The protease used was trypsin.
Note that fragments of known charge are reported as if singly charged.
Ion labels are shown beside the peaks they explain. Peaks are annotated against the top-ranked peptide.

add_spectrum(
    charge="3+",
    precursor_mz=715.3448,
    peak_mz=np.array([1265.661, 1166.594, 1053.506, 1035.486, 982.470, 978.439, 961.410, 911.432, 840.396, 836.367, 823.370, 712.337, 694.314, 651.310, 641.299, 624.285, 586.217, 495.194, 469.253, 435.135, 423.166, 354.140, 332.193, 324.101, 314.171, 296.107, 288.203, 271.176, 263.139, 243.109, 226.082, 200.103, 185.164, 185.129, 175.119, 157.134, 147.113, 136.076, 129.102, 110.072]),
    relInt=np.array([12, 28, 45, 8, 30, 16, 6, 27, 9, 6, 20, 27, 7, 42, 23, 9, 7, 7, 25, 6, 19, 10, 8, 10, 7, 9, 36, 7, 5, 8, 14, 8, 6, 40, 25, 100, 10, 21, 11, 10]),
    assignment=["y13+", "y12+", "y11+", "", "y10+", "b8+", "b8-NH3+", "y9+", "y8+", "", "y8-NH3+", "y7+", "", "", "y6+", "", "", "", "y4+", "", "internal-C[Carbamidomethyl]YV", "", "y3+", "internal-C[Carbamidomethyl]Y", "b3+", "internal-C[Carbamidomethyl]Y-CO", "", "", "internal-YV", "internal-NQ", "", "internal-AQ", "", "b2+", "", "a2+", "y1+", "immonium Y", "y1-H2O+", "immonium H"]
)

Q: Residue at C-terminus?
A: Lysine (K).

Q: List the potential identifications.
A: AIENQC[Carbamidomethyl]YVIAAAQAGDHNAK
Est. probability: 99%

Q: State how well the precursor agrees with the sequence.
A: Error in ppm: +0.4 (calculated m/z 715.3445).

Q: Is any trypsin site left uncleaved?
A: Missed cleavages: none.